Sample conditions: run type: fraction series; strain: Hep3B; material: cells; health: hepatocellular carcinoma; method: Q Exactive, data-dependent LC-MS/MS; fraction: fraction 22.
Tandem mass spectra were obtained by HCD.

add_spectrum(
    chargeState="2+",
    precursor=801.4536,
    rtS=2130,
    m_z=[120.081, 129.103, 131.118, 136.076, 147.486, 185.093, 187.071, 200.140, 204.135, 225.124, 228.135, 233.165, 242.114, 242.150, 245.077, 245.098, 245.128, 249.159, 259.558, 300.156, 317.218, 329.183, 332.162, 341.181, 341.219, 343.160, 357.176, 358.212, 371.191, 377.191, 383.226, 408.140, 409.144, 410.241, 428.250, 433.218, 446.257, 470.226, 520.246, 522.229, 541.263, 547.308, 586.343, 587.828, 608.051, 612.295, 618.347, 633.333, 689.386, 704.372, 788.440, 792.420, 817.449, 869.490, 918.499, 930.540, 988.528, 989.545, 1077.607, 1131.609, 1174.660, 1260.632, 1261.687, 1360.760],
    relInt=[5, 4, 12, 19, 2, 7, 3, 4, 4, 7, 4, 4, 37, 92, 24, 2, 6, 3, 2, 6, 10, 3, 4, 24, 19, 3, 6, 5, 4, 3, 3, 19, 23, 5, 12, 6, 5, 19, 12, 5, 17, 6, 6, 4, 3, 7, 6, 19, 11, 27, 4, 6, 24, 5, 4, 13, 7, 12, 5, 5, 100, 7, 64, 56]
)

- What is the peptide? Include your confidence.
  1. IQVSPFLLALSGNSR: secure, 99%

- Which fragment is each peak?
  433.218 [y4] | 520.246 [y5] | 633.333 [y6] | 704.372 [y7] | 817.449 [y8] | 930.540 [y9] | 1077.607 [y10] | 1174.660 [y11] | 587.828 [y11^2+] | 1261.687 [y12] | 1360.760 [y13] | 242.150 [b2] | 341.219 [b3] | 428.250 [b4] | 245.128 [y2-NH3] | 225.124 [b2-NH3] | 410.241 [b4-H2O] | 185.093 [internal-SP] | 200.140 [internal-QV-CO] | 228.135 [internal-QV] | 329.183 [internal-ALSG] | 332.162 [internal-SPF] | 358.212 [internal-PFL] | 120.081 [immonium F]

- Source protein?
  Ribonuclease P protein subunit p14 (RPP14, O95059), residues 105 to 119.

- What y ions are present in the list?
  y4, y5, y6, y7, y8, y9, y10, y11, y12 and y13.

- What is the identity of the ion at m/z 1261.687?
  The peak at m/z 1261.687 is the ion y12, which here means the last 12 residues (SPFLLALSGNSR), charge 1+.

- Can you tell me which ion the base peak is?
  m/z 1174.660 is labelled y11, which refers to the last 11 residues (PFLLALSGNSR), charge 1+.